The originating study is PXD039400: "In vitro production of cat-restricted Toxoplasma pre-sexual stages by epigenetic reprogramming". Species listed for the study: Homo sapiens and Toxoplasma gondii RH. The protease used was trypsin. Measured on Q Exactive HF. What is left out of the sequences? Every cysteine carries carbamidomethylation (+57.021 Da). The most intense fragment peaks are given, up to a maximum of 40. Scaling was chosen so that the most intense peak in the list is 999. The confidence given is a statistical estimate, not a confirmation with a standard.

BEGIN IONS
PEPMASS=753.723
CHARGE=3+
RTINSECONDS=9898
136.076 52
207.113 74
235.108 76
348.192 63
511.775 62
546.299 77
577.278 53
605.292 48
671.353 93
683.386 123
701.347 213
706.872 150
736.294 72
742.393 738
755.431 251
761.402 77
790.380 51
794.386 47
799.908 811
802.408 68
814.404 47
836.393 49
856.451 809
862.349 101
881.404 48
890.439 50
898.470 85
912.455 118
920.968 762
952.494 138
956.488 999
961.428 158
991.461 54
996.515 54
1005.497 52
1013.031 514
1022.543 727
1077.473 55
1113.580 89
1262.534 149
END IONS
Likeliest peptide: SFLAEIDAAYRPPAPTAQNAR 0.90
Molecular formula: C100H155N29O31; Monoisotopic mass: 2258.1444 Da; Matched intensity: 73%; Cleavages seen: 9 of 20; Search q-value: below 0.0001; Source protein: NADH:ubiquinone reductase (non-electrogenic) (BN1205_082690, B9PTW2); Protein's organism: Toxoplasma gondii; Neutral mass: 2258.147 Da; Order not fixed by the main ion series: S1-F2, Y10-R11, P12-R21
Fragment assignments: y10 (1022.543) | y10 2+ (511.775) | y12 2+ (671.353) | y13 2+ (706.872) | y14 2+ (742.393) | y15 2+ (799.908) | y16 2+ (856.451) | y17 2+ (920.968) | y18 2+ (956.488) | y19 2+ (1013.031) | b2 (235.108) | b3 (348.192) | y17-NH3 2+ (912.455) | a2 (207.113) | immonium Y (136.076)